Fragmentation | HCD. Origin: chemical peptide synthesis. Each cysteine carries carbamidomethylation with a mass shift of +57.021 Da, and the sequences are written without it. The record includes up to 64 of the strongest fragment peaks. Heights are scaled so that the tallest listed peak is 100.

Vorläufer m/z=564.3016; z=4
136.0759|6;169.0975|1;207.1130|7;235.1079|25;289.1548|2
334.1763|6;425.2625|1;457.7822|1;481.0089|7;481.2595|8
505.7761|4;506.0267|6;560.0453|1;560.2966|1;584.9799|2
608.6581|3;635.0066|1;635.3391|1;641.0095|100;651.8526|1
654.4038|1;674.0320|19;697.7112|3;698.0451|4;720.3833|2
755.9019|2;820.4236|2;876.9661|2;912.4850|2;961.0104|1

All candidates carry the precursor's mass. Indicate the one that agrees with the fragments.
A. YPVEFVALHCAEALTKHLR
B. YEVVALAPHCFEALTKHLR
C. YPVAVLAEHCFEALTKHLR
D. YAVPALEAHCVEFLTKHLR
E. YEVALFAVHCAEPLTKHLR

YAVPALEAHCVEFLTKHLR, candidate D. The b and y ions that match come to 3 for A, 3 for B, 5 for C, 17 for D and 4 for E.

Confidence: 0.99
Assigned peaks:
425.2625 → y3
654.4038 → y5
457.7822 → y7++
651.8526 → y10++
720.3833 → y11++
755.9019 → y12++
820.4236 → y13++
876.9661 → y14++
584.9799 → y14+++
912.4850 → y15++
608.6581 → y15+++
961.0104 → y16++
641.0095 → y16+++
481.0089 → y16++++
674.0320 → y17+++
505.7761 → y17++++
697.7112 → y18+++
235.1079 → b2
334.1763 → b3
207.1130 → a2
560.0453 → prec-NH3++++
169.0975 → internal-PA
136.0759 → imm(Y)
481.2595 → y16++++ isotope
506.0267 → y17++++ isotope
560.2966 → prec-NH3++++ isotope
698.0451 → y18+++ isotope